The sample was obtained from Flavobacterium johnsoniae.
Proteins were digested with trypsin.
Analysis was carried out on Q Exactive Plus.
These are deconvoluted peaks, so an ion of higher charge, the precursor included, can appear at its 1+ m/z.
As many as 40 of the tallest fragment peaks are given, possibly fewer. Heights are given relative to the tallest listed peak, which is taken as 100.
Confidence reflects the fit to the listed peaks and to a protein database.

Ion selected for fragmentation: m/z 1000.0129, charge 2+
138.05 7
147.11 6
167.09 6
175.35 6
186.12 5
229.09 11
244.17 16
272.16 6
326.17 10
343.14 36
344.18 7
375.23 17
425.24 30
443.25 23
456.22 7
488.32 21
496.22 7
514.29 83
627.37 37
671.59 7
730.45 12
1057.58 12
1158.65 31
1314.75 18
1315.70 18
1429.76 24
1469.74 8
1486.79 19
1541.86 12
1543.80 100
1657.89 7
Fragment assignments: 375.23 is y3, 488.32 is y4, 730.45 is y6, 1057.58 is y9, 1158.65 is y10, 1314.75 is y12, 1429.76 is y13, 1486.79 is y14, 1543.80 is y15, 229.09 is b2, 343.14 is b3, 456.22 is b4, 1469.74 is y14-17, 496.22 is b5-17
Sequences that fit: {"[Carbamidomethyl]-GNNLGGDGVTNNVEILTVR": 0.65}
Observed mass: 1998.011 Da